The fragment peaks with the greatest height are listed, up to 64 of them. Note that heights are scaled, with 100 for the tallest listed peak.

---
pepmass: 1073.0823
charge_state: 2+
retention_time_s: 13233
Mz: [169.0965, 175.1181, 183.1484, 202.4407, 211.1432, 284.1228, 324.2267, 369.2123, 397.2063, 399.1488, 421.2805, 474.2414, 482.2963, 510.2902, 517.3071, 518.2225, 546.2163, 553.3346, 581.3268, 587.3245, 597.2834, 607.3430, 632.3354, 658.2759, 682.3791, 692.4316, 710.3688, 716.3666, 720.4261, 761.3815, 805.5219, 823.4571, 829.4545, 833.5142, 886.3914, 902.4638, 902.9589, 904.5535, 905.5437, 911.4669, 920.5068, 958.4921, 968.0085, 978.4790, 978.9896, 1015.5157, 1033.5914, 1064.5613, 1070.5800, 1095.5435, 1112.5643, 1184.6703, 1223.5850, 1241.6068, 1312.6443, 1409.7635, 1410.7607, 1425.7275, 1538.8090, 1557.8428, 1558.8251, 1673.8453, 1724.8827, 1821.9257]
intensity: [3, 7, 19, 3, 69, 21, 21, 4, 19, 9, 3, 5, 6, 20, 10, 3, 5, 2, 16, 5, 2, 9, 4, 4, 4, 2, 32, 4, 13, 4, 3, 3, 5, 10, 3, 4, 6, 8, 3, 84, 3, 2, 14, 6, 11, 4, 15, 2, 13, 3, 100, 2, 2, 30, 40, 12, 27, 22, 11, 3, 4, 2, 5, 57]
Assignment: PLIPGELLAEPGELELNANR - secure
PTMs: none; Formula: C95H157N25O31; Calculated monoisotopic mass: 2144.1477 Da; Share of listed intensity explained: 78%; Backbone bonds with an ion: 15 of 19; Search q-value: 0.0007; Neutral mass: 2144.150 Da; Termini: one end was not made by the enzyme
Explained peaks:
175.1181 → y1
183.1484 → a2
211.1432 → b2
284.1228 → internal PGE
324.2267 → b3
397.2063 → internal IPGE
421.2805 → b4
474.2414 → y4
510.2902 → internal PGELL
581.3268 → internal PGELLA
587.3245 → y5
607.3430 → b6
692.4316 → a7
716.3666 → y6
720.4261 → b7
829.4545 → y7
833.5142 → b8
902.4638 → y17-H2O++
902.9589 → y17-NH3++
904.5535 → b9
911.4669 → y17++
958.4921 → y8
968.0085 → y18++
1015.5157 → y9
1033.5914 → b10
1064.5613 → prec-NH3++
1095.5435 → y10-NH3
1112.5643 → y10
1241.6068 → y11
1312.6443 → y12
1425.7275 → y13
1538.8090 → y14
1558.8251 → b15
1724.8827 → y16
1821.9257 → y17

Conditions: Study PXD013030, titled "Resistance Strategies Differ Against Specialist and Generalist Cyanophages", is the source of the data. Recorded for this sample: organism: Synechococcus; treatment: cyanophage infection. The proteins had been digested by trypsin. Measured on Q Exactive (HCD).